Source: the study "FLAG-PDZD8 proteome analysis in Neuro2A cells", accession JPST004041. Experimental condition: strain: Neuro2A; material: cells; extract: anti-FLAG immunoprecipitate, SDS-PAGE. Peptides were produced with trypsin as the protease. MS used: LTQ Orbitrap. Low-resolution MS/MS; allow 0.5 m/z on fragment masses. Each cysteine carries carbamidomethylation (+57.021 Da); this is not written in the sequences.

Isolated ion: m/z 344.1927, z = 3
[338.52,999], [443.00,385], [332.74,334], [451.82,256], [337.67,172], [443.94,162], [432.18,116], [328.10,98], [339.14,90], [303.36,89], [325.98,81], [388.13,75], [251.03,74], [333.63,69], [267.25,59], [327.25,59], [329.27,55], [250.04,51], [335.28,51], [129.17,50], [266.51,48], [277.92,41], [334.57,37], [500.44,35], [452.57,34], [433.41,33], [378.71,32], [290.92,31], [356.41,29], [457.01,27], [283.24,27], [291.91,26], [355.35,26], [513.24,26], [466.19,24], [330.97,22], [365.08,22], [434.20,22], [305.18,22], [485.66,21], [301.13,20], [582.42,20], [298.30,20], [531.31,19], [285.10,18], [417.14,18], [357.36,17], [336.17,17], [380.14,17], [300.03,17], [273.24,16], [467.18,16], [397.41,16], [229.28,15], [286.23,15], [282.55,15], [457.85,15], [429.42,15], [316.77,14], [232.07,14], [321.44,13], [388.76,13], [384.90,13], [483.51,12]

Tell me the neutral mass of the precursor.
1029.556 Da. Working: subtract the proton mass 1.00728 from the m/z, then multiply by 3.

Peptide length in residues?
8 residues.

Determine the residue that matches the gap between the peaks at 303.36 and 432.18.
The gap comes to 128.82. The residue that fits is glutamate (E), residue mass 129.04.

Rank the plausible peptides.
KQDKVEQR [very likely]

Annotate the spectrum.
303.36,y2
338.52,parent-18^3
432.18,y3
443.00,y7-18^2
451.82,y7^2
500.44,b4

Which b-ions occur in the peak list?
b4.

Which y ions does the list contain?
y2, y3 and y7.